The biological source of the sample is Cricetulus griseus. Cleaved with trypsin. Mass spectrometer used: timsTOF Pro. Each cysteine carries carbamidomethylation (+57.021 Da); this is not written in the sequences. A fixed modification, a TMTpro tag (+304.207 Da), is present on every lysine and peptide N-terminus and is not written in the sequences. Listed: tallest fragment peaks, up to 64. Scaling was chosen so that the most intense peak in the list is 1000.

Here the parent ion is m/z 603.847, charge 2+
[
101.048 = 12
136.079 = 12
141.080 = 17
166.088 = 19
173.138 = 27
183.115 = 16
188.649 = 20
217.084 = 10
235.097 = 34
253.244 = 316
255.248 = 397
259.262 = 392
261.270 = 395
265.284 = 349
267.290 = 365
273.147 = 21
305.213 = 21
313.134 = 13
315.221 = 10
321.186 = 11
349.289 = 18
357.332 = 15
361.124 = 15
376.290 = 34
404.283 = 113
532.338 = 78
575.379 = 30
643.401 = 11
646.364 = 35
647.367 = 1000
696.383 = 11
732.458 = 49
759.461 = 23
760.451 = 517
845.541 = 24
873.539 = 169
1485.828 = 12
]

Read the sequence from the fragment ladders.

From precursor m/z 603.847 and charge 2+, the neutral mass comes to 1205.679 Da.

b series, N-terminal residue first, counted from a proton (1.007):
b1 404.283: +403.276 = V with the terminal +304.21
b2 532.338: +128.055 = Q
b3 647.367: +115.029 = D
b4 760.451: +113.084 = L/I
b5 873.539: +113.088 = L/I
Remaining mass between the last b ion and MH+ - H2O: 315.14 = a gap that could be E + W

These steps get as far as VQDLL(315.14 Da), leaving the gaps open. L stands for leucine or isoleucine, which have the same mass.

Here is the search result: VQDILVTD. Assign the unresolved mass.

- VTD: calculated 315.143, observed 315.14
The peptide's calculated mass is 1205.683 Da.

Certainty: 99%
Assigned peaks:
y2-H2O	217.084
y2	235.097
cleaved tag	305.213
a1	376.290
b1	404.283
b2	532.338
b3	647.367
a4	732.458
b4	760.451
a5	845.541
b5	873.539